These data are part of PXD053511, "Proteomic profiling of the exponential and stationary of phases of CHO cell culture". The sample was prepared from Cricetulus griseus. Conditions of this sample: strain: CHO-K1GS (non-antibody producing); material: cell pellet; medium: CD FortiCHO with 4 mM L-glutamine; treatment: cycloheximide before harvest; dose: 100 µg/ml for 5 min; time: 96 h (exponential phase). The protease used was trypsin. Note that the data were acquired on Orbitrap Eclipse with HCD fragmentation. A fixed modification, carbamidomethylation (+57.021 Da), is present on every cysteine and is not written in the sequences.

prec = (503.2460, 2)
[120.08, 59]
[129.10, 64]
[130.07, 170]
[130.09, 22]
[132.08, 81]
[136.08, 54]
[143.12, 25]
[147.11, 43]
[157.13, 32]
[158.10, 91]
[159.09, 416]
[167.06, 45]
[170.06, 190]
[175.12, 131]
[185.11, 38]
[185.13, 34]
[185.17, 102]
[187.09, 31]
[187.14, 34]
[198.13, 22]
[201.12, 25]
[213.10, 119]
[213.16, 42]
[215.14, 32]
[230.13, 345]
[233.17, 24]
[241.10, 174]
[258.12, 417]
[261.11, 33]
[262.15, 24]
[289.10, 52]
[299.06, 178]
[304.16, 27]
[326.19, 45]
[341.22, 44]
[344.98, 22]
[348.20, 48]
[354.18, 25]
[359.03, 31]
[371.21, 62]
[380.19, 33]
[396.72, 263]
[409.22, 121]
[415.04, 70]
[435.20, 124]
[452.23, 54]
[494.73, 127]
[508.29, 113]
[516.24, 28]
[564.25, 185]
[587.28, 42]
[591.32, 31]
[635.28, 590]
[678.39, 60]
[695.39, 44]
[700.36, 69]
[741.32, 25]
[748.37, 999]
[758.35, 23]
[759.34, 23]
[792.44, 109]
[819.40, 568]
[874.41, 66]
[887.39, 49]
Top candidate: WALAEMER
Confidence: almost certain, 99%
Alternatives: n/a
Elemental formula: C44H68N12O13S | Precursor error: +2.5 ppm | Matched intensity: 56%
Peak identities: 748.37 (y6), 635.28 (y5), 819.40 (y7), 258.12 (b2), 159.09 (Imm-W), 230.13 (a2), 564.25 (y4), 175.12 (y1), 494.73 (prec-NH3++), 435.20 (y3), 371.21 (b3), 185.13 (internal AL), 157.13 (internal AL-CO), 304.16 (y2)